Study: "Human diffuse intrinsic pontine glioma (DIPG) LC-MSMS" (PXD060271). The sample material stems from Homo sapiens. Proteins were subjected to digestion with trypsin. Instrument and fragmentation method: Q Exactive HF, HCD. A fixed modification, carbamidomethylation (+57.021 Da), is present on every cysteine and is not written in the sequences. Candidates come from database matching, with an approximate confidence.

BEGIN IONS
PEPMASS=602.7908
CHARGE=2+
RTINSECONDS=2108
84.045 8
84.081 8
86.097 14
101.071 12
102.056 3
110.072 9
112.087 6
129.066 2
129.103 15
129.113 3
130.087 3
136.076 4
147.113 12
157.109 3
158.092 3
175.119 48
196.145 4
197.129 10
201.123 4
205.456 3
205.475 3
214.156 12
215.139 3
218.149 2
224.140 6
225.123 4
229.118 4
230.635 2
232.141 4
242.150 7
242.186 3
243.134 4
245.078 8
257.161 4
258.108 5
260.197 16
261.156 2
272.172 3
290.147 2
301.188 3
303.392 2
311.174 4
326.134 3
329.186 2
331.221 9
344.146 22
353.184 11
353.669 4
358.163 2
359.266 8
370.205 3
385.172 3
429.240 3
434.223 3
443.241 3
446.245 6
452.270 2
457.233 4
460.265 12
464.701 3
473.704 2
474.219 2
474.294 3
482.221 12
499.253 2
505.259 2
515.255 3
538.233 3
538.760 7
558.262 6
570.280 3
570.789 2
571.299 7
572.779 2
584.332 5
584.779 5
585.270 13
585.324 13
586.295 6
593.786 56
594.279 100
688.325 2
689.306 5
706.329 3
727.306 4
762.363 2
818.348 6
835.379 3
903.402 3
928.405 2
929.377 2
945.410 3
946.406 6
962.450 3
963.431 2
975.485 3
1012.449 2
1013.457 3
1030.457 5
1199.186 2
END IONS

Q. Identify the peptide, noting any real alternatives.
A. QLQEMDERR (0.99)

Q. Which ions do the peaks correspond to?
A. imm E-H2O at 84.05 | imm L/I at 86.10 | a1 at 101.07 | imm E at 102.06 | imm R-NH3 at 112.09 | imm R at 129.11 | y1-H2O at 157.11 | y1-NH3 at 158.09 | y1 at 175.12 | a2 at 214.16 | b2-H2O at 224.14 | b2-NH3 at 225.12 | b2 at 242.15 | internal DE at 245.08 | internal QE at 258.11 | y2 at 331.22 | b3-NH3 at 353.18 | y5^2 at 353.67 | b3 at 370.21 | y3-NH3 at 443.24 | y3 at 460.27 | y7-NH3^2 at 473.70 | y7^2 at 482.22 | b4 at 499.25 | y8^2 at 538.76 | y4-NH3 at 558.26 | p-H2O^2 at 593.79 | p-NH3^2 at 594.28 | y5-H2O at 688.33 | y5-NH3 at 689.31 | y5 at 706.33 | b6-H2O at 727.31 | y6-NH3 at 818.35 | y6 at 835.38 | y7-H2O at 945.41 | y7-NH3 at 946.41 | y7 at 963.43 | b8-H2O at 1012.45 | b8 at 1030.46

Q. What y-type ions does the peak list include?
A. y1, y2, y3, y5, y6, y7 and y8.

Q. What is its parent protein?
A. Formin-binding protein 1-like (FNBP1L, Q5T0N5), residues 214 to 222.